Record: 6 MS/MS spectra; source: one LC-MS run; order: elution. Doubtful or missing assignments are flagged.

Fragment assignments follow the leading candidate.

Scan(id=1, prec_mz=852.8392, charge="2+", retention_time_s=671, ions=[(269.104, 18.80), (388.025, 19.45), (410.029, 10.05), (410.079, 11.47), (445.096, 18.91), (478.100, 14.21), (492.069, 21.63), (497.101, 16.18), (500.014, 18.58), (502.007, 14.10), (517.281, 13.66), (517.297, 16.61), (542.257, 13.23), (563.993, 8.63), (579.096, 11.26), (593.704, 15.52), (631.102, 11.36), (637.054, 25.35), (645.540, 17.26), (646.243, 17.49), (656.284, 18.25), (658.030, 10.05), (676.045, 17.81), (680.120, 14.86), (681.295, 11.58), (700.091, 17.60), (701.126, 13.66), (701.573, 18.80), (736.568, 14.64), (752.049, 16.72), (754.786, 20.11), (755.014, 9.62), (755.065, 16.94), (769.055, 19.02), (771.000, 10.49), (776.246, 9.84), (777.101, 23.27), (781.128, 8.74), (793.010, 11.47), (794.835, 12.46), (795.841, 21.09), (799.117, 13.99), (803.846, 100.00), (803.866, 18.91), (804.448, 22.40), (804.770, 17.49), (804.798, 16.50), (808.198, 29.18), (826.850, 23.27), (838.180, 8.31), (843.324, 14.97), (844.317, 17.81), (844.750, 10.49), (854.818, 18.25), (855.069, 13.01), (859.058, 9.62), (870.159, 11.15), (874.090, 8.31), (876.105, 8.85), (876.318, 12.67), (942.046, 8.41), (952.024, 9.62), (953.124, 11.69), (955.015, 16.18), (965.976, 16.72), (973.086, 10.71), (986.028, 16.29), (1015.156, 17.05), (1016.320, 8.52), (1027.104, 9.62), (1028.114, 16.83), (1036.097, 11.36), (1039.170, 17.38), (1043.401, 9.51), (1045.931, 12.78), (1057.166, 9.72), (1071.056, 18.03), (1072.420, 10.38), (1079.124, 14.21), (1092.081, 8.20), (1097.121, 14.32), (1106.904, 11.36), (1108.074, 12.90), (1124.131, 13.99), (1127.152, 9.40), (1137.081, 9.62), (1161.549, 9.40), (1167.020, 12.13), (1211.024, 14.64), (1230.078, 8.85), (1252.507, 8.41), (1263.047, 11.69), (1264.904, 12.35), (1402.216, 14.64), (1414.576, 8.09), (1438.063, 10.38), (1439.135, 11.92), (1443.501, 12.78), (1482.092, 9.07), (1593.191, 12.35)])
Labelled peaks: y5 at 517.28, b13 at 1443.50, precursor-H3PO4^2+ at 803.85, precursor-NH3^2+ at 844.32
Matches:
1) HEVS[Phospho]ASTQST[Phospho]PASSR [very low, 10%]
2) HEVSASTQS[Phospho]T[Phospho]PASSR [very low, 5%]
3) HEVS[Phospho]AS[Phospho]TQSTPASSR [very low, 5%]
4) HEVSAS[Phospho]TQST[Phospho]PASSR [very low, 5%]
5) other [moderate, 75%]

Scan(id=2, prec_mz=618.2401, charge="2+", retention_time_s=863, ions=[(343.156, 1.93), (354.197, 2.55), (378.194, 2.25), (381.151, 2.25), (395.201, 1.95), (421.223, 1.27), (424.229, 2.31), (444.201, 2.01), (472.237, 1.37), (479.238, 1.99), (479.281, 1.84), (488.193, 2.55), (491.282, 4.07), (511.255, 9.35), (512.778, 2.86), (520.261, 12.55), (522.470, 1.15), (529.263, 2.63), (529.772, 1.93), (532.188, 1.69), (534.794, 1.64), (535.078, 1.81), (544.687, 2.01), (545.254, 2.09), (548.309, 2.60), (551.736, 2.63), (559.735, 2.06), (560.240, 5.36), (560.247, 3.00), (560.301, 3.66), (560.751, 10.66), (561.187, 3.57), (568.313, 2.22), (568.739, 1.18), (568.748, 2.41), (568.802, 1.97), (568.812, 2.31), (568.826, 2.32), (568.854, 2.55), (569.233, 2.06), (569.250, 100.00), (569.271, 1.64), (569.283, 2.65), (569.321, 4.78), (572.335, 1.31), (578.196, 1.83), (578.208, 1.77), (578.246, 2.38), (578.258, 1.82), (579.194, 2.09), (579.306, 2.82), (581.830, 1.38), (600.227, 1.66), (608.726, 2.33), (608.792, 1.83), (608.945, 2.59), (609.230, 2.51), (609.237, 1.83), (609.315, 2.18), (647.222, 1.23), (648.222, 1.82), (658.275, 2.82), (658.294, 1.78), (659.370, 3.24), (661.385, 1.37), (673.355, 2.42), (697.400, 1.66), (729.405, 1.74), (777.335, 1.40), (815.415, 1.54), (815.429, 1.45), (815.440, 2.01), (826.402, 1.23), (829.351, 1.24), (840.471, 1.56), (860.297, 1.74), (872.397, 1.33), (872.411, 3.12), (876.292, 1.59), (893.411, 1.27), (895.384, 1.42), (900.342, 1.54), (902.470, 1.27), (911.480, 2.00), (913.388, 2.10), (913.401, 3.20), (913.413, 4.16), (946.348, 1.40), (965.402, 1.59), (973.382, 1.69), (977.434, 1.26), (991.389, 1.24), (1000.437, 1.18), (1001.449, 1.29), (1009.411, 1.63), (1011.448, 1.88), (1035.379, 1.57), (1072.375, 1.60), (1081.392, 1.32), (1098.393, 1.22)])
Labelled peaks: y4 at 378.19, y5 +L at 491.28, y6 +S[Phospho] at 658.28, y10 at 1098.39, b5 at 578.20, y6-H3PO4 at 560.30, y7-H3PO4 at 659.37, y9-H3PO4 at 913.40, y10-H3PO4 at 1000.44, y10-NH3 at 1081.39, b4-H3PO4 at 381.15, b6-H3PO4 at 647.22, b10-H3PO4 at 991.39, precursor-H3PO4^2+ at 569.25, precursor-H2O^2+ at 609.23, y10-H3PO4 M+1 at 1001.45
Matches:
1) HSSS[Phospho]VS[Phospho]LSSGK [very low, 35%]
2) HSS[Phospho]SVS[Phospho]LSSGK [very low, 30%]
3) HS[Phospho]SSVS[Phospho]LSSGK [very low, 30%]
Taxon: Homo sapiens

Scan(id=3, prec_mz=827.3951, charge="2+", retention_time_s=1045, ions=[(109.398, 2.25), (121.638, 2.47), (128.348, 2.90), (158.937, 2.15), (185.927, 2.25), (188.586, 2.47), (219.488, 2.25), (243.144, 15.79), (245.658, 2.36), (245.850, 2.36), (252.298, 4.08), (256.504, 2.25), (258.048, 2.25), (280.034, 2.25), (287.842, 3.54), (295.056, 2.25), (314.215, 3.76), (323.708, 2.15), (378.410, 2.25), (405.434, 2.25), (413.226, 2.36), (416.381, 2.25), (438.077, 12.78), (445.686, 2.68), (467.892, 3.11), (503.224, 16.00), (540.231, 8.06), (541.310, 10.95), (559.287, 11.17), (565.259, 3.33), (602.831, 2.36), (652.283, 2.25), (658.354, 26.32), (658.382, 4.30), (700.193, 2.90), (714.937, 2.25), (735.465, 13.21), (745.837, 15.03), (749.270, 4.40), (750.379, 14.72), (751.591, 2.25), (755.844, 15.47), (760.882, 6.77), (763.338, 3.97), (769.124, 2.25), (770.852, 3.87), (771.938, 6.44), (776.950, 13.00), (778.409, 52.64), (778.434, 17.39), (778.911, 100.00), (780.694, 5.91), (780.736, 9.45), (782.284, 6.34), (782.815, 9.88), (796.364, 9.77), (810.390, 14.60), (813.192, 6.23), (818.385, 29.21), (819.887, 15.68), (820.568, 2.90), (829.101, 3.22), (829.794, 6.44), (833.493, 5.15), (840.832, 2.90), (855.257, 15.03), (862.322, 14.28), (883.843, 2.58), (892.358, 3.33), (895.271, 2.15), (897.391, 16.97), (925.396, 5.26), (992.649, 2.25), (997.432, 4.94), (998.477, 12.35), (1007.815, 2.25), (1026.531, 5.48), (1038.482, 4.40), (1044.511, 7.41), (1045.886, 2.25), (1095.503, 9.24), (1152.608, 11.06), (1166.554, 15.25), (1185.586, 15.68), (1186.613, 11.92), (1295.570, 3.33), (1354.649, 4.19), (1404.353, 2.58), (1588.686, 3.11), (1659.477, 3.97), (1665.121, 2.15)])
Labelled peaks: y7 at 796.36, y8 +E at 925.40, y10 +VA at 1095.50, y11 +A at 1166.55, y13 +ST at 1354.65, y15^2+ +NG at 763.34, b2 +KN at 243.14, b6 at 559.29, b7 +V at 658.35, b11-H2O at 1026.53, b15-NH3^2+ at 745.84, precursor-H3PO4^2+ at 778.41, precursor-H2O^2+ at 818.39
Matches:
1) KNGSTAVAESVAS[Phospho]PQK [moderate, 80%]
2) KNGSTAVAES[Phospho]VASPQK [very low, 15%]
Taxon: Homo sapiens

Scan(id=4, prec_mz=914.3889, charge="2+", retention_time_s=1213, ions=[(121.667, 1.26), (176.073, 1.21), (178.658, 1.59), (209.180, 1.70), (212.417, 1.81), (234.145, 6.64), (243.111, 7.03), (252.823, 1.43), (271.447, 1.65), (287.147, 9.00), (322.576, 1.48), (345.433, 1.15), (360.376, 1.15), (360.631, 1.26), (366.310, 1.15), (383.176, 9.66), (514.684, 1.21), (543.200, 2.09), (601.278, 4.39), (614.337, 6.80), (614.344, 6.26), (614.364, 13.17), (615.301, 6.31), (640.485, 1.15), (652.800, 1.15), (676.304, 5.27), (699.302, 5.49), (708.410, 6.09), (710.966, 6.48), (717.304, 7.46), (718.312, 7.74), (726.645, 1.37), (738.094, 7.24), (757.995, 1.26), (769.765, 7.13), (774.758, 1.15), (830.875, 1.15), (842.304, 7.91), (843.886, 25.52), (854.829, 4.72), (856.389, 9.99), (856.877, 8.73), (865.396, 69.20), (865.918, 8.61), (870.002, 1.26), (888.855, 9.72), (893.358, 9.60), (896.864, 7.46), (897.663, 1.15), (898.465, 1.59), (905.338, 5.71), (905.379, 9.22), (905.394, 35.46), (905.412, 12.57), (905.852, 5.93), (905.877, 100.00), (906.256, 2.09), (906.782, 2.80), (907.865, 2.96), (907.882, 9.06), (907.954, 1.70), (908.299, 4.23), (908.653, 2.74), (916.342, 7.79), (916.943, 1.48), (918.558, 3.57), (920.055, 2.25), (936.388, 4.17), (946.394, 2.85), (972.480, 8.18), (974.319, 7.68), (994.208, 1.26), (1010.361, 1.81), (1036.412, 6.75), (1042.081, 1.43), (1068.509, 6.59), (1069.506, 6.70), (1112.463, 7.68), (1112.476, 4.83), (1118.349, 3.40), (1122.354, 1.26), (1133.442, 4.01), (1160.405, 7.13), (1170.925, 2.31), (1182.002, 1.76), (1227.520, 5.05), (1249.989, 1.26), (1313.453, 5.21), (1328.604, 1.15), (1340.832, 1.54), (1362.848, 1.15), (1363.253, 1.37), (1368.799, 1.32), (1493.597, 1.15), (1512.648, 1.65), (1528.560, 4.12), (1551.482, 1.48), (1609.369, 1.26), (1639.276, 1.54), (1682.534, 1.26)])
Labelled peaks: y5 at 614.34, y9 at 1112.48, y10 +D at 1227.52, b2 +QN at 243.11, b5 +TAW at 601.28, b8 +DTE at 946.39, precursor-H3PO4^2+ at 865.40, precursor-H2O^2+ at 905.38, precursor-NH3^2+ at 905.88
Matches:
1) QNTAWDTETS[Phospho]PRGER [moderate, 80%]
2) QNTAWDTET[Phospho]SPRGER [very low, 10%]
Taxon: Homo sapiens

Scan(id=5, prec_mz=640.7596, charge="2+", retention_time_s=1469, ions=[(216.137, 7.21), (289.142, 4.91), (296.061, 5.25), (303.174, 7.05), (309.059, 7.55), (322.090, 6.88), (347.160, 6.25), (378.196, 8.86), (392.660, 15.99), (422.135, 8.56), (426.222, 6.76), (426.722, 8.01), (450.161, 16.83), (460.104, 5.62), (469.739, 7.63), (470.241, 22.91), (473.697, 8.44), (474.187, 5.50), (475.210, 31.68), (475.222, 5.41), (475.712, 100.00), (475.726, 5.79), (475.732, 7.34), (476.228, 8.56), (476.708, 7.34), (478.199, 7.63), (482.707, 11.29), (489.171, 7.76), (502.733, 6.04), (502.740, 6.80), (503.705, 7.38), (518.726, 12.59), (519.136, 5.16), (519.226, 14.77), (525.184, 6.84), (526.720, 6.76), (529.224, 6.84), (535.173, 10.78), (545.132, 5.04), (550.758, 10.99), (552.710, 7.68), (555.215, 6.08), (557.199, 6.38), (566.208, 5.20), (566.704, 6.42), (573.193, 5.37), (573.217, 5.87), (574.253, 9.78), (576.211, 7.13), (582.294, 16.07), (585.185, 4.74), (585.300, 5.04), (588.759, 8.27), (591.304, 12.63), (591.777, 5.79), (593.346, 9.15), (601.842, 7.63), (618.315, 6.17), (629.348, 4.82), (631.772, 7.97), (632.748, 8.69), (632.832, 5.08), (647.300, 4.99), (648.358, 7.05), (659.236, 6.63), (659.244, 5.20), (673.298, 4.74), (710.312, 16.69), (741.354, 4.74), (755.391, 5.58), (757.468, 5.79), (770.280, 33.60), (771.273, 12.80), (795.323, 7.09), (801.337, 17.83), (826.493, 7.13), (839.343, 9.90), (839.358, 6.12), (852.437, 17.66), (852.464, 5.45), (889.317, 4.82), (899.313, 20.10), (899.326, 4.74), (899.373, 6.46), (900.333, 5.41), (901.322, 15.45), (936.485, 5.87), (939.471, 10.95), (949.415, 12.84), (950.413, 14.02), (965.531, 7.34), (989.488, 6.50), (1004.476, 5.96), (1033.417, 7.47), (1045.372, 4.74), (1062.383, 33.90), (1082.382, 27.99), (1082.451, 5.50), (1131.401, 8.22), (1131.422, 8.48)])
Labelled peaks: b2 +KS at 216.14, b5 +DS[Phospho]S at 585.19, b7 +GQ at 770.28, b8 +E at 899.31, b8^2+ at 450.16, b9 +Y at 1062.38, b8-H3PO4 at 801.34, b9-H3PO4^2+ at 482.71, b10-H2O at 1131.40, b10-H2O^2+ at 566.21, b10-NH3^2+ at 566.70, a5 at 557.20, precursor-H3PO4^2+ at 591.78
Matches:
1) KSDS[Phospho]SGQEYSL [low, 45%]
2) KSDSS[Phospho]GQEYSL [low, 40%]
3) KS[Phospho]DSSGQEYSL [very low, 10%]
Taxon: Homo sapiens

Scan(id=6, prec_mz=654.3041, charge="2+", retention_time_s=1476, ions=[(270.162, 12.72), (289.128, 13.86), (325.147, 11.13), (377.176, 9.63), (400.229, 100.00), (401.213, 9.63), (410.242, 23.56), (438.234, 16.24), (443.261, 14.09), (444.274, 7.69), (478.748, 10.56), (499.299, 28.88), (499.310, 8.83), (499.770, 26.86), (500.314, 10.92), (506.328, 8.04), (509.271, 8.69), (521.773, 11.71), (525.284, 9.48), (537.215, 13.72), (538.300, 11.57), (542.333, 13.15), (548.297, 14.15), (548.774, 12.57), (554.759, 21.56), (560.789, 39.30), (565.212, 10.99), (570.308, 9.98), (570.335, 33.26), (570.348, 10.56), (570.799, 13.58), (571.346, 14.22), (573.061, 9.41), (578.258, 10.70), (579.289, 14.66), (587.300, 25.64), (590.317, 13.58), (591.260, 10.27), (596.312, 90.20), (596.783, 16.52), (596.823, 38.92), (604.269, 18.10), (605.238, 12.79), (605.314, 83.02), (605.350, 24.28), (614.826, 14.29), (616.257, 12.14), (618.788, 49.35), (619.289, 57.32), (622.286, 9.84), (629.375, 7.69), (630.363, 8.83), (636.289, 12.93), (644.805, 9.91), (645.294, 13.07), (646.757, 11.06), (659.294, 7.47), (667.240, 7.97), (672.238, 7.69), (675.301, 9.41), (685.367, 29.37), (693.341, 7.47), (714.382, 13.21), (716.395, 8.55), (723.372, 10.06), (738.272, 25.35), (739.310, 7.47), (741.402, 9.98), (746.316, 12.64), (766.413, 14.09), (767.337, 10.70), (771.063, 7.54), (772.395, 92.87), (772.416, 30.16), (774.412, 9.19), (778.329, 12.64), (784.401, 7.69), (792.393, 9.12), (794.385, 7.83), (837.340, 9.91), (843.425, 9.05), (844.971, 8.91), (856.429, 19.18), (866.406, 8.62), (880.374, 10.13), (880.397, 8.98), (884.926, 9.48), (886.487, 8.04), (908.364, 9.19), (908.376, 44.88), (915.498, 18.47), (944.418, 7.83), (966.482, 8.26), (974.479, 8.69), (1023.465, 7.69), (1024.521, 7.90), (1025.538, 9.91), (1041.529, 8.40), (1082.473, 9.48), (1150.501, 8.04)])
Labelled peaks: y3 +PQR at 400.23, y4 +V at 499.30, y5 +A at 570.34, y6 +D at 685.37, y7 +S at 772.40, y11^2+ at 618.79, b7 at 738.27, b9 +AV at 908.38, y10-H3PO4 at 1041.53, b4-H3PO4 at 325.15, b5-H3PO4 at 438.23, b6-H2O at 605.24, precursor-H3PO4^2+ at 605.31, precursor-H2O^2+ at 645.29, y11^2+ M+1 at 619.29
Matches:
1) APSS[Phospho]LSDAVPQR [low, 50%]
2) APS[Phospho]SLSDAVPQR [low, 50%]
Taxon: Homo sapiens

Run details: The biological source of the sample is Homo sapiens. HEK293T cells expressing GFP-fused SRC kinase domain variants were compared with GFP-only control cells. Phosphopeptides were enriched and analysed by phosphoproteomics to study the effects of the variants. Lysate digested with EasyPep Mini kit; phosphopeptides enriched with High-Select TiO2 kit; LC-MS/MS. The sample: strain: HEK293T; material: cell lysate; extract: TiO2 phosphopeptide enrichment. The digesting enzyme was trypsin.